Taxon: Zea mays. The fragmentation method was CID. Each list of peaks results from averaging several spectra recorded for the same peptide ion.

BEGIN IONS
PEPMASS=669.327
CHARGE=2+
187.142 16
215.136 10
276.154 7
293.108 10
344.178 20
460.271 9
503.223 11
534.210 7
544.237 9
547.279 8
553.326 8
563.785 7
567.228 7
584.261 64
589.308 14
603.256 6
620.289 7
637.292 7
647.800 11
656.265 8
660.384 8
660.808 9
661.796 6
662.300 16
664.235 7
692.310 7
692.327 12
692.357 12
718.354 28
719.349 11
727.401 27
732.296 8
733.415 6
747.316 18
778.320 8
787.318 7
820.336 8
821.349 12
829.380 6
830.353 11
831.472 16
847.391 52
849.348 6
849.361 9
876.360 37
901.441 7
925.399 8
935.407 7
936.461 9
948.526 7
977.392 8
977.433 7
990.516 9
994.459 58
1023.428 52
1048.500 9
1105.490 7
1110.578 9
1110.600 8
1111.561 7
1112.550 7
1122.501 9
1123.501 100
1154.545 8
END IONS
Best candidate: TIEFEEELAEK
Confidence in the match: confident, 99%
Molecular formula: C59H92N12O23; Monoisotopic mass: 1336.6398 Da; Matched intensity: 40%; Bonds covered: 7 of 10
Peak assignments:
187.142: a2
215.136: b2
276.154: y2
344.178: b3
460.271: y4
589.308: y5
620.289: b5
660.808: precursor-17(2+)
718.354: y6
719.349: y6 isotope
829.380: y7-18
830.353: y7-17
847.391: y7
977.433: y8-17
994.459: y8
1105.490: y9-18
1123.501: y9